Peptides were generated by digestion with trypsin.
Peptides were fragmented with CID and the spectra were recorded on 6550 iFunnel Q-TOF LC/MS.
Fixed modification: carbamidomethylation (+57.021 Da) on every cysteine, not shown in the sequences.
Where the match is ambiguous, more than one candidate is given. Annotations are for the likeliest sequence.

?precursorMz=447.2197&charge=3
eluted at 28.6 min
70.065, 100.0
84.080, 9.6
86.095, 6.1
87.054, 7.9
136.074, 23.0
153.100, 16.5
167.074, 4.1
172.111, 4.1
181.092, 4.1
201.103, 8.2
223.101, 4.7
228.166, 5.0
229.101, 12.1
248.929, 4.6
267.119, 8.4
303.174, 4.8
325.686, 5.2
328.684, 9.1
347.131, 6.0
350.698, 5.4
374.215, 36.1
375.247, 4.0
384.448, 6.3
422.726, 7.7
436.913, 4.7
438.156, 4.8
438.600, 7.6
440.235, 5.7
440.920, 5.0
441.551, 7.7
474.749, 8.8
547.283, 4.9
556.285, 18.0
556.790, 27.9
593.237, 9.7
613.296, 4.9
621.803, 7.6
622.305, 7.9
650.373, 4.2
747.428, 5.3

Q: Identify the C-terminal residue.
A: Arginine, symbol R.

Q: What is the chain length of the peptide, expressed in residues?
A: A total of 12 residues.

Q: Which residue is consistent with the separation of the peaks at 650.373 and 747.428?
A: Peak-to-peak difference 97.055; matches proline (P), residue mass 97.053.

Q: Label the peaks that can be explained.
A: imm(P) = 70.065 | y7^2 = 374.215 | imm(Y) = 136.074 | y10^2 = 556.285 | b2 = 229.101 | b5 = 593.237 | y9^2 = 474.749 | a2 = 201.103 | imm(N) = 87.054 | y11^2 iso1 = 622.305 | parent-17^3 = 441.551 | y8-17^2 = 422.726 | y11^2 = 621.803 | imm(L/I) = 86.095 | y4 = 440.235 | y7 = 747.428 | y6^2 = 325.686 | y10-18^2 = 547.283 | y11-17^2 = 613.296 | y3 = 303.174 | y6 = 650.373

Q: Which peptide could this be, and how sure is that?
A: {"PMYSNPPIHGAR": 0.90}

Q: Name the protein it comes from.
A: Aspartate aminotransferase (L484_014455, W9QJN2, Morus notabilis), residues 362 to 373.

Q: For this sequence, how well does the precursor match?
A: The computed m/z is 447.2240; the error is therefore -9.7 ppm.